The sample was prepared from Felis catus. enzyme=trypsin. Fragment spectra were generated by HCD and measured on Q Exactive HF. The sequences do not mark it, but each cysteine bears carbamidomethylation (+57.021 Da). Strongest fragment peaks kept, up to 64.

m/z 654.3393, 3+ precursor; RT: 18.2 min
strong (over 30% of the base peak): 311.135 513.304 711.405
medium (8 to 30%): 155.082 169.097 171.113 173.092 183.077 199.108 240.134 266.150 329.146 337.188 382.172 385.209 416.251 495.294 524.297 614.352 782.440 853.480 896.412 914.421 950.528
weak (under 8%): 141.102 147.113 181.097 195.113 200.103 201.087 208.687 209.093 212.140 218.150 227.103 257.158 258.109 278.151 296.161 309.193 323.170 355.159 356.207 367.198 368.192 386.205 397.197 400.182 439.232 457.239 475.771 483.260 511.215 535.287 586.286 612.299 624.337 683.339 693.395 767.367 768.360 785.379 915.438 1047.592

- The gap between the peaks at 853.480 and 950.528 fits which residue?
  Gap of 97.048 observed, consistent with residue mass 97.053 for proline (P).

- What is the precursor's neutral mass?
  1959.996 Da = 3 × (m/z − 1.00728).

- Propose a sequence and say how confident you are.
  EAQAEKQEPPAAPTPPTAK, probability 0.99

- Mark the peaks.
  {"int PA-CO": 141.10, "y1+": 147.11, "int PA": 169.10, "int PT-CO": 171.11, "a2+": 173.09, "int PT-H2O": 181.10, "b2-H2O+": 183.08, "int PP": 195.11, "int PT": 199.11, "int AQ": 200.10, "b2+": 201.09, "int EP-H2O": 209.09, "y2+": 218.15, "int EP": 227.10, "int PAA": 240.13, "y5++": 257.16, "int QE": 258.11, "int PPA": 266.15, "int PTP-H2O": 278.15, "int PTP": 296.16, "b3-H2O+": 311.14, "b3+": 329.15, "int PPAA": 337.19, "int QEP": 355.16, "y7++": 356.21, "int APTP": 367.20, "int EKQ-H2O": 368.19, "b4-H2O+": 382.17, "int EKQ": 386.21, "b4+": 400.18, "y4+": 416.25, "int QAEK": 457.24, "y10++": 475.77, "int KQEP": 483.26, "y5-H2O+": 495.29, "b5-H2O+": 511.22, "y5+": 513.30, "y11++": 524.30, "int PPAAPT": 535.29, "y6+": 614.35, "y7-H2O+": 693.40, "y7+": 711.41, "b7-H2O+": 767.37, "b7-NH3+": 768.36, "y8+": 782.44, "b7+": 785.38, "y9+": 853.48, "b8-H2O+": 896.41, "b8+": 914.42, "y10+": 950.53, "y11+": 1047.59}

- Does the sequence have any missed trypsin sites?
  It contains 1, located after K6.

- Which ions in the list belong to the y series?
  y1, y2, y4, y5, y6, y7, y8, y9, y10 and y11.

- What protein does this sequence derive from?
  Cell cycle exit and neuronal differentiation 1 (CEND1, A0ABI7W5J5), residues 43 to 61.